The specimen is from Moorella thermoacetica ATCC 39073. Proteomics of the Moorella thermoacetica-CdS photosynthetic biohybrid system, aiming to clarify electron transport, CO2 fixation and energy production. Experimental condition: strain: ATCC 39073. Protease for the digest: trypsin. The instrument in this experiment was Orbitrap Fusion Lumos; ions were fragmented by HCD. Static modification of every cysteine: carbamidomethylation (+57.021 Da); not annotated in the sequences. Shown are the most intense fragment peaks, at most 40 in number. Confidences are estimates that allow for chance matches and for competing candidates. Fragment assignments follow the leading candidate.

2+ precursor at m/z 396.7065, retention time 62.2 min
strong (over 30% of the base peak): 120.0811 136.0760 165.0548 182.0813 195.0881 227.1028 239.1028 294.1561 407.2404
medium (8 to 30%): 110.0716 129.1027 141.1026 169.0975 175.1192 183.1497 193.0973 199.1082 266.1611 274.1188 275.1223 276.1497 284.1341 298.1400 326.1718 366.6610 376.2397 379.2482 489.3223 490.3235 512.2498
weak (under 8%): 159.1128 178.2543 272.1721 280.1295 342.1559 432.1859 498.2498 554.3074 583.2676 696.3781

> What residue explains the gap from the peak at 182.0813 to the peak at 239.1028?
A residue mass of 57.0215, that of glycine (G), matches the observed gap of 57.0215.

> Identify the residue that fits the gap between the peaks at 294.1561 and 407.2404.
The spacing comes out at 113.0843. That corresponds to leucine or isoleucine (L/I), residue mass 113.0841.

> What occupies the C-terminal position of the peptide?
Residue: tyrosine (Y).

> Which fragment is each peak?
y1+ at 182.0813, y2+ at 239.1028, b2+ at 195.0881, b3+ at 294.1561, b4+ at 407.2404, b5+ at 554.3074, a3+ at 266.1611, a4+ at 379.2482, Imm-H at 110.0716, Imm-F at 120.0811, Imm-Y at 136.0760

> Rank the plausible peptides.
HGVLFGY
P(correct): 98%

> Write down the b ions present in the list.
b2, b3, b4 and b5.

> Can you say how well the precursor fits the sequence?
We calculate m/z 396.7056, so the error is +2.3 ppm.

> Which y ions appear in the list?
y1 and y2.

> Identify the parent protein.
DUF2229 domain-containing protein (Moth_1742, Q2RHP6), residues 721 to 727 (not unique: other genes encoding it, 2).